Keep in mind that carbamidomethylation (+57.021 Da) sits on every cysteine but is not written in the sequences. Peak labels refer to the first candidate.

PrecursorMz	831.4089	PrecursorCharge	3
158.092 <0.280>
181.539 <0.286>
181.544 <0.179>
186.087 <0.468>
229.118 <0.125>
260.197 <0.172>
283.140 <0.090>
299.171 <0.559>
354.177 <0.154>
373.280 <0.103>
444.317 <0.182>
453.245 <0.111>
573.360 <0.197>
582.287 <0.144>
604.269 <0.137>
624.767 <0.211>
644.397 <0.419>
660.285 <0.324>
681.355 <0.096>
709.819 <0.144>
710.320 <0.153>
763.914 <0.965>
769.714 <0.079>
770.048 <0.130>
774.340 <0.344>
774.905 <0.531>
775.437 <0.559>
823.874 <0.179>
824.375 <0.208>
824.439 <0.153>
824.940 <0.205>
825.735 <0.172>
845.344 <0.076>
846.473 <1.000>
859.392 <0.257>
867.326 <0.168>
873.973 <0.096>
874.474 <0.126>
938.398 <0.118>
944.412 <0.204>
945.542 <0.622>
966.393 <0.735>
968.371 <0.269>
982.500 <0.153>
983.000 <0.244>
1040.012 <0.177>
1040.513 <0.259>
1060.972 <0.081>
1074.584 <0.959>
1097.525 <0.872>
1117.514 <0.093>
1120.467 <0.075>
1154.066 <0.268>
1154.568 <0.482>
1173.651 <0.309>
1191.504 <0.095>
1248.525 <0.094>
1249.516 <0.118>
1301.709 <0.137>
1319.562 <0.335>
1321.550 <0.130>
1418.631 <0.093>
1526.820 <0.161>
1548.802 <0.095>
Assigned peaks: none made
Match: no confident match
Observed mass: 2491.205 Da

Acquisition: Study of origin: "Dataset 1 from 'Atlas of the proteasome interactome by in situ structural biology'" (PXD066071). The sample derives from Homo sapiens. The sample: treatment: in situ SDA crosslinking with UV; fraction: SEC fraction 5. The proteins were cleaved with trypsin. The mass spectrometer was Orbitrap Eclipse.